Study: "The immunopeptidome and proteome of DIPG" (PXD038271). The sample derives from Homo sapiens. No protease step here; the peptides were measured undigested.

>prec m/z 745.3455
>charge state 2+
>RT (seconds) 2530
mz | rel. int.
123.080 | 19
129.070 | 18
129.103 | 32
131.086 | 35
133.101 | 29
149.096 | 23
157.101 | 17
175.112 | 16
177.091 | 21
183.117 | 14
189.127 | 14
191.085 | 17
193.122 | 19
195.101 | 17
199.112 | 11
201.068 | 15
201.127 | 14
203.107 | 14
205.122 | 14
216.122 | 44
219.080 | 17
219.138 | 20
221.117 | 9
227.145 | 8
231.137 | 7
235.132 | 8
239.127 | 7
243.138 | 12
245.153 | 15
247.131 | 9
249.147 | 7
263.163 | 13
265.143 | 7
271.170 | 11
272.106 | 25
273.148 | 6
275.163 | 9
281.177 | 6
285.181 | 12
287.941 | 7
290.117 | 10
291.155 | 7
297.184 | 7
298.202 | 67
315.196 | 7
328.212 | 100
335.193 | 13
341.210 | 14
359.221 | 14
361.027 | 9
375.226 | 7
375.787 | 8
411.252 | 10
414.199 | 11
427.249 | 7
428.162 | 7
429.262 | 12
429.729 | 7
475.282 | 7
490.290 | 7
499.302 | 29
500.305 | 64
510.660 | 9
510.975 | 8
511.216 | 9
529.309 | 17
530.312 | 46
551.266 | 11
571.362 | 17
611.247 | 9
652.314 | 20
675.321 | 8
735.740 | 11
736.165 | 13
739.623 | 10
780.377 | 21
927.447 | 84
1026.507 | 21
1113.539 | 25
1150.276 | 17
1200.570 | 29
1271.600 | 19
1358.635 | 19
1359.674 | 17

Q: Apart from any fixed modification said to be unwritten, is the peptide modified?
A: No, none.

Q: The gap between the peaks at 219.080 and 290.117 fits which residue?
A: The match is alanine (A): gap 71.037, residue mass 71.037.

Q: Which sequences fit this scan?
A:
* MSASSVFQTTDTKS	99%

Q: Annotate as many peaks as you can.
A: 335.193 -> y3+, 551.266 -> y5+, 652.314 -> y6+, 780.377 -> y7+, 927.447 -> y8+, 1026.507 -> y9+, 1113.539 -> y10+, 1200.570 -> y11+, 1271.600 -> y12+, 1358.635 -> y13+, 219.080 -> b2+, 290.117 -> b3+, 201.068 -> b2-H2O+, 272.106 -> b3-H2O+, 191.085 -> a2+